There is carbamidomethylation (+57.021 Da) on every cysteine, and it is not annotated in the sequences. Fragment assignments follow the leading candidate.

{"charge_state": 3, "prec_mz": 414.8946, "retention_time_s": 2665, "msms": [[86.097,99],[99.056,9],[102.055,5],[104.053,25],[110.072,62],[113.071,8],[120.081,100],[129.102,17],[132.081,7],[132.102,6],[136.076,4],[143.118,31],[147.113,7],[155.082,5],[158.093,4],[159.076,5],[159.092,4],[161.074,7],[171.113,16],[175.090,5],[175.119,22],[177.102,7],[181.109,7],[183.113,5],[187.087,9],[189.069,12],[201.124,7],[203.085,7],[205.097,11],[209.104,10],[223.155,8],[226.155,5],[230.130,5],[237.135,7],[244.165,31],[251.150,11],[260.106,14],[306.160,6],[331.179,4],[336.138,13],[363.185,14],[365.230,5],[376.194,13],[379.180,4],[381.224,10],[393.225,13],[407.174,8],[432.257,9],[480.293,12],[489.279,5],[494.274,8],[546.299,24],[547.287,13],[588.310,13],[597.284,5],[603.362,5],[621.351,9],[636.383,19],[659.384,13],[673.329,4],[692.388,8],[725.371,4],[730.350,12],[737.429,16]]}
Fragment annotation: {"147.113": "y1+ +K", "244.165": "y2+ +P", "381.224": "y3+ +H", "480.293": "y4+ +V", "636.383": "y6+ +GV", "737.429": "y7+ +T", "205.097": "b2+ +FG", "336.138": "b3+ +M", "407.174": "b4+ +A", "129.102": "y1-H2O+", "226.155": "y2-H2O+", "187.087": "b2-H2O+", "177.102": "a2+", "379.180": "a4+", "260.106": "internal GMA", "393.225": "internal GVVH", "104.053": "immonium M", "110.072": "immonium H", "120.081": "immonium F"}
Putative peptide: FGMAVTGVVHPK
ID confidence: very high, 99%
Calculated mass: 1241.6591 Da; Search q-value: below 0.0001; Neutral mass: 1241.662 Da; Order taken from the database: F1-G2, G7-V8

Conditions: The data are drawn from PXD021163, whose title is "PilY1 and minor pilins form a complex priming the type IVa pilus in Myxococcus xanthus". Sample from Myxococcus xanthus DK 1622. Sample conditions: strain: DK1622 derivative. Digestion was done with trypsin. Spectrometer: Q Exactive.